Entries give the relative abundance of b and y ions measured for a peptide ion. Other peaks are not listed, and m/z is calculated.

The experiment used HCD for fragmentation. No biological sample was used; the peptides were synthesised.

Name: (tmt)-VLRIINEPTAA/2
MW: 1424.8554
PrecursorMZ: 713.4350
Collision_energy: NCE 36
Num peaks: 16
161.092 16 y2
262.140 11 y3
329.239 20 b1
359.193 35 y4
442.323 10 b2
469.821 27 b6 2+
534.342 100 b7 2+
582.869 69 b8 2+
598.424 5 b3
633.393 100 b9 2+
668.911 62 b10 2+
824.592 6 b5
828.446 5 y8
938.635 14 b6
1067.677 30 b7
1097.631 10 y10

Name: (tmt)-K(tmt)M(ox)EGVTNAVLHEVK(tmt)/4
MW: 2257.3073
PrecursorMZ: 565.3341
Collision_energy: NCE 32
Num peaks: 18
371.226 72 y4 2+
376.276 28 y1
427.768 17 y5 2+
432.257 4 b3 2+
475.344 61 y2
510.302 7 b5 2+
552.317 17 b11 3+
560.825 17 b6 2+
595.331 30 b12 3+
604.387 80 y3
617.847 41 b7 2+
628.354 7 b13 3+
653.365 100 b8 2+
698.411 2 y11 2+
702.900 98 b9 2+
741.446 43 y4
759.442 59 b10 2+
854.530 13 y5

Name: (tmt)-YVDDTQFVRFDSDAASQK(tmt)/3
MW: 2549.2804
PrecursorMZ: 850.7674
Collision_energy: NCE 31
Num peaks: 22
376.276 53 y1
393.234 38 b1
492.302 16 b2
504.334 20 y2
591.366 27 y3
607.329 51 b3
662.403 17 y4
677.352 26 y10 2+
722.356 77 b4
733.441 91 y5
808.401 81 b11 2+
823.404 9 b5
848.468 10 y6
909.431 100 b13 2+
914.973 82 y14 2+
935.500 50 y7
951.462 22 b6
972.487 52 y15 2+
1030.000 17 y16 2+
1050.526 9 y8
1079.534 13 y17 2+
1197.599 93 b8

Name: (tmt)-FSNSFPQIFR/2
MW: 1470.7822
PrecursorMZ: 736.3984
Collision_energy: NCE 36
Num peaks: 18
175.119 44 y1
322.187 11 y2
377.239 25 b1
435.271 7 y3
464.271 13 b2
563.330 2 y4
578.314 21 b3
660.383 37 y5
665.346 60 b4
807.451 14 y6
812.414 100 b5
894.483 16 y7
909.467 2 b6
1008.526 17 y8
1037.525 44 b7
1095.558 49 y9
1150.609 13 b8
1297.678 17 b9

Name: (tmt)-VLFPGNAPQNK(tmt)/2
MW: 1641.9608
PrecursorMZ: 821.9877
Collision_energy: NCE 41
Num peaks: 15
329.239 100 b1
376.276 18 y1
442.323 74 b2
490.319 19 y2
589.391 28 b3
618.377 6 y3
715.430 46 y4
743.465 3 b5
786.467 8 y5
857.508 6 b6
900.510 3 y6
928.545 2 b7
957.531 3 y7
1054.584 10 y8
1201.653 1 y9

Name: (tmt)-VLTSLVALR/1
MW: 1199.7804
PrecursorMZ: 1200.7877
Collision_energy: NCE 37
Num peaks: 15
175.119 25 y1
329.239 38 b1
359.240 7 y3
442.323 40 b2
458.309 6 y4
543.370 38 b3
571.393 5 y5
630.402 75 b4
658.425 6 y6
743.486 92 b5
759.472 5 y7
842.555 100 b6
872.556 5 y8
913.592 87 b7
1026.676 33 b8

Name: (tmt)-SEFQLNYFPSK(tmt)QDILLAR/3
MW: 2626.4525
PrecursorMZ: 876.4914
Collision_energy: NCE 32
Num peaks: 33
175.119 59 y1
246.156 10 y2
317.202 19 b1
359.240 9 y3
446.245 41 b2
472.324 10 y4
585.408 100 y5
593.313 26 b3
685.422 97 y10 2+
700.435 11 y6
721.372 67 b4
758.956 43 y11 2+
828.494 11 y7
834.456 39 b5
840.488 32 y12 2+
897.509 22 y13 2+
900.490 11 b11 2+
948.499 58 b6
954.051 16 y14 2+
964.520 6 b12 2+
1018.081 8 y15 2+
1022.033 61 b13 2+
1078.575 12 b14 2+
1091.615 14 y16 2+
1111.562 30 b7
1135.117 16 b15 2+
1156.136 4 y17 2+
1191.659 10 b16 2+
1227.178 18 b17 2+
1258.631 17 b8
1272.784 6 y9
1369.836 33 y10
1516.905 4 y11

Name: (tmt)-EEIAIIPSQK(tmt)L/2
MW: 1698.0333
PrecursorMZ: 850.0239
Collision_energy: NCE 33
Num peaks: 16
359.213 17 b1
488.255 34 b2
489.360 10 y2
601.339 25 b3
617.418 4 y3
672.377 42 b4
704.450 4 y4
784.477 18 b10 2+
785.461 60 b5
801.503 100 y5
898.545 48 b6
914.587 25 y6
1027.671 8 y7
1098.708 12 y8
1211.792 5 y9
1340.835 3 y10

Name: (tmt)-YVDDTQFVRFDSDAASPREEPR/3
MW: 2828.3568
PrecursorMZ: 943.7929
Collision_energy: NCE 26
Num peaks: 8
272.172 100 y2
506.762 50 y9 2+
722.356 50 b4
808.401 50 b11 2+
909.431 50 b13 2+
1012.517 25 y9
1054.511 25 y18 2+
1279.604 50 b20 2+

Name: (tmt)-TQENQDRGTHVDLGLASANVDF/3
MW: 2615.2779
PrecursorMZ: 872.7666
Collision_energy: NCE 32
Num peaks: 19
166.086 8 y1
281.113 13 y2
331.218 3 b1
380.182 3 y3
551.278 2 b7 2+
630.312 8 b9 2+
679.341 5 y13 2+
698.842 45 b10 2+
702.362 27 b4
748.376 33 b11 2+
805.890 93 b12 2+
862.432 37 b13 2+
890.942 100 b14 2+
945.448 13 b6
947.484 70 b15 2+
983.003 65 b16 2+
1026.519 28 b17 2+
1062.038 15 b18 2+
1119.059 53 b19 2+

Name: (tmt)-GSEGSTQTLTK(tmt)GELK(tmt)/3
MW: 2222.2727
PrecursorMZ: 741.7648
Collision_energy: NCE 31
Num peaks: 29
287.192 13 b1
374.224 15 b2
376.276 100 y1
489.360 65 y2
503.266 61 b3
516.845 34 y5 2+
560.288 11 b4
567.368 56 y6 2+
618.402 14 y3
623.910 29 y7 2+
647.320 18 b5
674.434 29 y8 2+
675.424 96 y4
738.464 20 y9 2+
748.367 13 b6
774.935 78 b11 2+
788.987 19 y10 2+
803.446 11 b12 2+
832.503 8 y11 2+
861.014 51 y12 2+
867.967 59 b13 2+
876.426 16 b7
924.509 27 b14 2+
925.535 15 y13 2+
969.051 9 y14 2+
977.474 18 b8
1032.682 10 y5
1090.558 9 b9
1133.729 15 y6

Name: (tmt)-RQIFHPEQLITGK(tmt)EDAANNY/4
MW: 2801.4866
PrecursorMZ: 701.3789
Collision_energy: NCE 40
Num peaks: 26
182.081 18 y1
257.669 3 b2 2+
296.124 6 y2
314.211 1 b3 2+
379.884 13 b7 3+
386.271 8 b1
387.745 8 b4 2+
410.167 2 y3
422.570 19 b8 3+
456.274 72 b5 2+
460.265 2 b9 3+
504.801 10 b6 2+
514.330 5 b2
569.322 68 b7 2+
627.414 6 b3
633.351 100 b8 2+
689.893 33 b9 2+
712.749 2 b14 3+
751.091 9 b15 3+
774.482 23 b4
774.771 3 b16 3+
798.450 2 b17 3+
836.464 2 b18 3+
874.478 12 b19 3+
911.541 50 b5
1137.637 4 b7